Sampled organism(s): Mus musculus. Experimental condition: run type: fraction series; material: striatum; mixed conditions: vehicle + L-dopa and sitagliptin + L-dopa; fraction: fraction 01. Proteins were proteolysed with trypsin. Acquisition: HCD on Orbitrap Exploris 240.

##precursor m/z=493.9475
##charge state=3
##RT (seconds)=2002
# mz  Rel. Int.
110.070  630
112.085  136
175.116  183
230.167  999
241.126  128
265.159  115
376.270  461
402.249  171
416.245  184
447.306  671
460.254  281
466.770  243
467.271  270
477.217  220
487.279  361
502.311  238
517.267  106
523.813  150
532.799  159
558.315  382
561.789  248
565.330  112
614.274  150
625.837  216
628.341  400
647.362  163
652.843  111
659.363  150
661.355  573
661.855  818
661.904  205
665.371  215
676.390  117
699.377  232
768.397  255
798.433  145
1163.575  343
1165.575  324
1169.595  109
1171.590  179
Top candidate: (tmt)-WAATRW(diox)AK(tmt)
Match confidence: 90%
Also possible: none
Modifications: a TMT 6/10/11-plex tag on the N-terminus, dioxidation on W6 and a TMT 6/10/11-plex tag on K8 | Chemical formula: C63[13C]8H108N16[15N]2O16 | Mass error: -13.0 ppm | Backbone bonds with an ion: 7 of 7 | Observed mass: 1478.821 Da | Order not shown by the fragments: none
Peak identities:
ion	m/z
y1 +K(tmt)	376.270
y2 +A	447.306
y3 +W(diox)	665.371
y7^2	532.799
b1 +(tmt)-W	416.245
b2 +A	487.279
b3 +A	558.315
b4 +T	659.363
b6^2 +RW(diox)	517.267
y3-H2O	647.362
b5-NH3	798.433
imm. R-NH3	112.085
whole tag	230.167